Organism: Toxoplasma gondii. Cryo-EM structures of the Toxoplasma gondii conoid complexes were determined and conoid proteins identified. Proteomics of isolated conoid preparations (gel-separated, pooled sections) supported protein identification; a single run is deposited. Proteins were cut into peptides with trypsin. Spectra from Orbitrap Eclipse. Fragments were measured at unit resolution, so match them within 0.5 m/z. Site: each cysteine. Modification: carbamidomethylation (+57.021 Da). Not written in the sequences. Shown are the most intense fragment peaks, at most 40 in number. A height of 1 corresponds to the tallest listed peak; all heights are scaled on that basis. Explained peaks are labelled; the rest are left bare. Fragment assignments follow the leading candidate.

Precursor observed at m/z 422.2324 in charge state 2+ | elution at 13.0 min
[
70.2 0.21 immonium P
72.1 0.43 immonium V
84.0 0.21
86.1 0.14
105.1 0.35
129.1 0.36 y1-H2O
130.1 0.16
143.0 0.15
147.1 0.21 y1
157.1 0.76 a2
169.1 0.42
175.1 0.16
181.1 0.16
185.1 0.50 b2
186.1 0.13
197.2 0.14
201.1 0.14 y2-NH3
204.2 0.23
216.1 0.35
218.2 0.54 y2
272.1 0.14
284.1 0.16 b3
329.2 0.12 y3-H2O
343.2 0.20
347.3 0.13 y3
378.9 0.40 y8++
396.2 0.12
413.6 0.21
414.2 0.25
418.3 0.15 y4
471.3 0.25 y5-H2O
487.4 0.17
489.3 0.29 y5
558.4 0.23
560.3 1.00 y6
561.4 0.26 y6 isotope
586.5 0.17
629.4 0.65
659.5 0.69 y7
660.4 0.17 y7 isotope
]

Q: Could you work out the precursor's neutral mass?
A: (m/z − 1.00728) × 2 = 842.450 Da.

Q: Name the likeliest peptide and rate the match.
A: SPVAAAEAK [0.99]

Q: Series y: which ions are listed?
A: y1, y2, y3, y4, y5, y6, y7 and y8.